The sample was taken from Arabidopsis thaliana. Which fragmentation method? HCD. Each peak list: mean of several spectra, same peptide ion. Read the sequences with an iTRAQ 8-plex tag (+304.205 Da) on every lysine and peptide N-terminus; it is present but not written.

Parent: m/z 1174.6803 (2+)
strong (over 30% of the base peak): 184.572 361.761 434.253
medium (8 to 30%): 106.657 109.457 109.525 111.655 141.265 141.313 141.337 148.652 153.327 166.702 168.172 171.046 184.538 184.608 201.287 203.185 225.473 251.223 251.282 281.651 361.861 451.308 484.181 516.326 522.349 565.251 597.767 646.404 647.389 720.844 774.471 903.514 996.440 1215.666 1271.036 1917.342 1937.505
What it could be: {"EVLQELSGDLDPIIAK": "90%"}
Modifications: only the fixed ones; Formula: C91[13C]14H178N24[15N]2O33; Monoisotopic mass: 2347.3460 Da; Explained intensity: 28%; Backbone bonds with an ion: 6 of 15; Residues whose order the peaks leave open: V2-L3, L6-I14
Assigned peaks: b1 434.253, y1 451.308, y2 522.349, b3 646.404, b4 774.471, b5 903.514